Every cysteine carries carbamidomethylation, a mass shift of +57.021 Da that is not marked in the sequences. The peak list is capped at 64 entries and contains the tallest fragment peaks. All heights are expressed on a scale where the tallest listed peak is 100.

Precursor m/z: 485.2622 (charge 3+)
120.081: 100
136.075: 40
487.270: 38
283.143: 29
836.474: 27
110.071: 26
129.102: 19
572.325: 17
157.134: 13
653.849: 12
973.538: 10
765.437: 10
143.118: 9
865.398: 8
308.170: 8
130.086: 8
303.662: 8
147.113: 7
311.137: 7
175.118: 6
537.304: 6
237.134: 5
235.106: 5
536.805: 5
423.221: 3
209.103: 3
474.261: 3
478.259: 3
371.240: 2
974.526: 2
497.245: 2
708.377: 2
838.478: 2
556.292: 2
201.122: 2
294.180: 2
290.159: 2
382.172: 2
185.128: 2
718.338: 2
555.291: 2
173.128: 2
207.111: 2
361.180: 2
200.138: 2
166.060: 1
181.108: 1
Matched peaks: [(110.071, "H immonium"), (120.081, "F immonium"), (129.102, "y1-18"), (130.086, "y1-17"), (136.075, "Y immonium"), (147.113, "y1"), (181.108, "HA-28 internal"), (207.111, "YA-28 internal"), (209.103, "HA internal"), (235.106, "YA internal"), (237.134, "VH internal"), (283.143, "a2"), (294.180, "y2"), (308.170, "AVH internal"), (311.137, "b2"), (382.172, "b3"), (487.270, "y8^2"), (536.805, "y9^2"), (537.304, "y9^2 M+1"), (572.325, "y10^2"), (653.849, "y11^2"), (765.437, "y6"), (836.474, "y7"), (973.538, "y8")]
Ranked matches: {"FYAVHAARPFFK": "99%"}
Monoisotopic mass: 1452.7666 Da
Bond coverage: 8 of 11
Precursor neutral mass: 1452.765 Da
Stretches of unproven order: A7-F10

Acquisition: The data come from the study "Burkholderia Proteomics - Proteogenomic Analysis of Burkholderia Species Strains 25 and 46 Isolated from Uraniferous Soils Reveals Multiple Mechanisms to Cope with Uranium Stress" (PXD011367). Source species: Burkholderia sp. H5.7(2011). Digestion: trypsin. MS/MS acquired on Q Exactive.